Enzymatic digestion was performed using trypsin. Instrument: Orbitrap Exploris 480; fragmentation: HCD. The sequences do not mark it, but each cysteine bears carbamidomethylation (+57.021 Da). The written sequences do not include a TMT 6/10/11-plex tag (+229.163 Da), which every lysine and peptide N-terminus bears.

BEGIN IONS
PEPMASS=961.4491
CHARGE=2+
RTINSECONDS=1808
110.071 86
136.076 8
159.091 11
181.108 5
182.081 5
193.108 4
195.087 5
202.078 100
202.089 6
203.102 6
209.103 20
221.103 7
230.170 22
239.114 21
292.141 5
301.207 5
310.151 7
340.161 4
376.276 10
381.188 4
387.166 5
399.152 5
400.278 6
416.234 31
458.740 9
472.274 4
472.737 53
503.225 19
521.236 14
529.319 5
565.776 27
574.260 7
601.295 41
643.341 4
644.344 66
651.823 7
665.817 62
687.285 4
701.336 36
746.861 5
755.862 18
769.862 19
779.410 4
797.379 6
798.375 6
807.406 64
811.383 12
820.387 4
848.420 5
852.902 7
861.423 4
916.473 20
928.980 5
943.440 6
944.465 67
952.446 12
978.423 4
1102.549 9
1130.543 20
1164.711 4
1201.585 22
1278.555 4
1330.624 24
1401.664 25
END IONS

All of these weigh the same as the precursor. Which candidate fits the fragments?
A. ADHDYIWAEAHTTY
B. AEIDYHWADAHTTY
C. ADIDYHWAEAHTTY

C, sequence ADIDYHWAEAHTTY. Matched fragment ions of the b and y series: 16 for A, 9 for B and 20 for C.

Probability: 0.99
Fragment assignments: {"110.071": "imm. H", "136.076": "imm. Y", "159.091": "imm. W", "181.108": "int(AH-CO)", "182.081": "y(1)", "203.102": "int(TT)", "209.103": "int(AH)", "221.103": "int(HT-H2O)", "230.170": "whole tag", "239.114": "int(HT)", "292.141": "int(AHT-H2O)", "301.207": "b(1)", "310.151": "int(AHT)", "340.161": "int(HTT)", "387.166": "int(WAE)", "416.234": "b(2)", "503.225": "y(4)-H2O", "521.236": "y(4)", "529.319": "b(3)", "565.776": "b(7)++", "574.260": "y(5)-H2O", "601.295": "b(8)++", "644.344": "b(4)", "665.817": "b(9)++", "701.336": "b(10)++", "769.862": "b(11)++", "779.410": "a(5)", "807.406": "b(5)", "811.383": "b(12)-H2O++", "820.387": "b(12)++", "916.473": "a(6)", "944.465": "b(6)", "952.446": "parent-H2O++", "978.423": "y(8)", "1102.549": "a(7)", "1130.543": "b(7)", "1201.585": "b(8)", "1278.555": "y(10)", "1330.624": "b(9)", "1401.664": "b(10)"}